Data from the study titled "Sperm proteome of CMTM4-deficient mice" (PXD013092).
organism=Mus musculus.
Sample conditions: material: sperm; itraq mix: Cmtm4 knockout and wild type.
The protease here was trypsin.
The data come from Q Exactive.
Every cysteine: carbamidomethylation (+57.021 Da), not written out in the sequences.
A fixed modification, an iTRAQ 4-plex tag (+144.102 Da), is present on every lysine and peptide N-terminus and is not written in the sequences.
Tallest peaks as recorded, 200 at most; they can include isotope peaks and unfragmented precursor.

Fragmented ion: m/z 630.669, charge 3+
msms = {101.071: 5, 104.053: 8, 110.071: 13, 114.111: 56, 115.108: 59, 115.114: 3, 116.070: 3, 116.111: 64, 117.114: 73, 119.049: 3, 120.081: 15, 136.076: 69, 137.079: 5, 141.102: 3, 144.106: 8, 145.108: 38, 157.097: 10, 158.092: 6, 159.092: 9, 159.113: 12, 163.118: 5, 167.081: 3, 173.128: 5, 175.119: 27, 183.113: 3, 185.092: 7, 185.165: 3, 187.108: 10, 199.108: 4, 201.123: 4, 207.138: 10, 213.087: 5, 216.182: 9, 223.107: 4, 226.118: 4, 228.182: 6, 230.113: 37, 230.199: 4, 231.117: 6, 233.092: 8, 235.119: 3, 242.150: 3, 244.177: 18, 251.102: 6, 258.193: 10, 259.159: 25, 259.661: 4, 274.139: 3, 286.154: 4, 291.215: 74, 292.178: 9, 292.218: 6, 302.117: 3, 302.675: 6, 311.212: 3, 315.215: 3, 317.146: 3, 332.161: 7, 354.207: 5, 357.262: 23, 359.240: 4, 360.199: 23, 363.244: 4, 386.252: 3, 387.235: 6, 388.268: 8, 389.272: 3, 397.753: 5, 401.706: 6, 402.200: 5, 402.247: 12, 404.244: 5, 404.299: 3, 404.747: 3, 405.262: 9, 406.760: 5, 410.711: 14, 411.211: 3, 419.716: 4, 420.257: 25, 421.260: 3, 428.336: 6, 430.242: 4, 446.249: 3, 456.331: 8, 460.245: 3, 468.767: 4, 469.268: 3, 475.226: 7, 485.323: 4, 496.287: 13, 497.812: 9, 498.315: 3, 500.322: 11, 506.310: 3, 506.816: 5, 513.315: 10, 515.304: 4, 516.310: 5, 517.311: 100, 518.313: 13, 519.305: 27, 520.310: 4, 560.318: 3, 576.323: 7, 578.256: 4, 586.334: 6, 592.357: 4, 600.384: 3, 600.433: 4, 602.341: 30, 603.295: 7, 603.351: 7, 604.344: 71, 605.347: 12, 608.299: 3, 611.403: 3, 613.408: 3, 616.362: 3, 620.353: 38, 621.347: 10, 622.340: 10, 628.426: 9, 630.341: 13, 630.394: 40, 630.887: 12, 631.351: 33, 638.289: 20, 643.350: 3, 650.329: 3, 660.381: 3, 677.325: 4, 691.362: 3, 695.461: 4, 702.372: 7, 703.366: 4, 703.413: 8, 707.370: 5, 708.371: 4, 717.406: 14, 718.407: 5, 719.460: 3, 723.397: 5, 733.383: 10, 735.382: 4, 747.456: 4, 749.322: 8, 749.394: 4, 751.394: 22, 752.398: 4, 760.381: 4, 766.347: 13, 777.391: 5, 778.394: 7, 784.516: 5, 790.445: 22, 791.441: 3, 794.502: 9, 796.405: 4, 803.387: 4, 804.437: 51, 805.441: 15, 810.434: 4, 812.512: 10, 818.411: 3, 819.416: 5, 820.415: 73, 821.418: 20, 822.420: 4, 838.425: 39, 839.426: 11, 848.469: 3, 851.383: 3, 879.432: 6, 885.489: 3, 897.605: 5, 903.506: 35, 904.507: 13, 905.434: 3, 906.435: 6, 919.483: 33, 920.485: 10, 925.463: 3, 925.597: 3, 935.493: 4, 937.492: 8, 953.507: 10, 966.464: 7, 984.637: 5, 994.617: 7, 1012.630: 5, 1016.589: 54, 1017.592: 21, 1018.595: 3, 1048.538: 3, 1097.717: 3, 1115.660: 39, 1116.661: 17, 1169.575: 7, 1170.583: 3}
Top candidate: FLNTMSVYSVSPEK, 0.99
PTMs: only the fixed ones
Calculated mass: 1888.9848 Da
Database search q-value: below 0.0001
Order not shown by the fragments: none
Fragment matches:
m/z 517.31: y_3
m/z 291.22: y_1
m/z 820.42: b_6-H2O
m/z 117.11: reporter ion
m/z 604.34: y_4
m/z 136.08: immonium Y
m/z 116.11: reporter ion
m/z 115.11: reporter ion
m/z 114.11: reporter ion
m/z 838.43: b_6
m/z 145.11: intact tag
m/z 620.35: b_4
m/z 919.48: b_7-H2O
m/z 602.34: b_4-H2O
m/z 519.31: b_3
m/z 420.26: y_2
m/z 259.16: y_3²⁺
m/z 790.45: y_6
m/z 751.39: b_5
m/z 821.42: b_6-H2O iso1
m/z 120.08: immonium F
m/z 518.31: y_3 iso1
m/z 402.25: y_2-H2O
m/z 159.11: internal-SV-CO
m/z 605.35: y_4 iso1
m/z 839.43: b_6 iso1
m/z 187.11: internal-SV
m/z 733.38: b_5-H2O
m/z 953.51: y_7
m/z 920.49: b_7-H2O iso1
m/z 157.10: internal-SP-CO
m/z 405.26: b_2
m/z 292.18: b_1
m/z 104.05: immonium M
m/z 703.41: y_5
m/z 233.09: internal-YS-H2O
m/z 937.49: b_7
m/z 1169.58: b_9-H2O
m/z 185.09: internal-SP
m/z 302.68: y_4²⁺
m/z 251.10: internal-YS
m/z 586.33: y_4-H2O
m/z 292.22: y_1 iso1
m/z 723.40: a_5
m/z 137.08: immonium Y iso1
m/z 752.40: b_5 iso1
m/z 223.11: internal-YS-CO
m/z 822.42: b_6-H2O iso2
m/z 592.36: a_4
m/z 520.31: b_3 iso1
m/z 810.43: a_6
m/z 935.49: y_7-H2O
m/z 259.66: y_3²⁺ iso1
m/z 1170.58: b_9-H2O iso1
m/z 115.11: reporter ion
m/z 274.14: internal-SVS
m/z 167.08: internal-SP-H2O
m/z 421.26: y_2 iso1